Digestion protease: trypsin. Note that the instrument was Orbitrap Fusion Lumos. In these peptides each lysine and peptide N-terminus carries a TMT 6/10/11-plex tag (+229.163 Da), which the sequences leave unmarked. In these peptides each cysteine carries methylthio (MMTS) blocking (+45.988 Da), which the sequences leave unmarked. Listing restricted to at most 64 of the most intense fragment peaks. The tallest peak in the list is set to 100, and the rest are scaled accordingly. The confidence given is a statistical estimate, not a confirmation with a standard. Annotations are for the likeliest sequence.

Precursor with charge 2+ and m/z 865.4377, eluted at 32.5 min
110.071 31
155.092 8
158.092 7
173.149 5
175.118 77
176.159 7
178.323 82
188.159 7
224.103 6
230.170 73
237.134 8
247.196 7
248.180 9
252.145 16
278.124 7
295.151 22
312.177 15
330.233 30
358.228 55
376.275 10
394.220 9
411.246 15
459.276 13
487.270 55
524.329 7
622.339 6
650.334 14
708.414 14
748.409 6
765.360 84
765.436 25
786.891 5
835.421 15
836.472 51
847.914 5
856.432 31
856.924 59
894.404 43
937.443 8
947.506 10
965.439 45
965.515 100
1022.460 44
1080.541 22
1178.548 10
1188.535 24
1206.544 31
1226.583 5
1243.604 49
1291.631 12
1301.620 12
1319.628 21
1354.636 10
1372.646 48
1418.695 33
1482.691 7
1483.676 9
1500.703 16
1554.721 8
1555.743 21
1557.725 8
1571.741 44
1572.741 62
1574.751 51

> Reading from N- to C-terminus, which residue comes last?
Residue: arginine (R).

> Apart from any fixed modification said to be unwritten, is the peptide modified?
No reportable modification.

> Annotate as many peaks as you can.
ion	m/z
Imm-H	110.071
y1-NH3	158.092
y1	175.118
tag ion	230.170
int. VH	237.134
y2-NH3	295.151
y2	312.177
a1	330.233
b1	358.228
y3-NH3	394.220
y3	411.246
a2	459.276
b2	487.270
y4	524.329
a3	622.339
b3	650.334
y6	708.414
y7-NH3	748.409
b4	765.360
y7	765.436
y8	836.472
precursor-H2O^2	856.432
precursor-NH3^2	856.924
b5	894.404
a6	937.443
y9-H2O	947.506
b6	965.439
y9	965.515
b7	1022.460
y10	1080.541
a9	1178.548
b9-H2O	1188.535
b9	1206.544
y11-NH3	1226.583
y11	1243.604
a10	1291.631
b10-H2O	1301.620
b10	1319.628
y12-H2O	1354.636
y12	1372.646
b11	1418.695
b12	1555.743

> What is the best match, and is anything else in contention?
1. QEYDEAGPSIVHR (99%)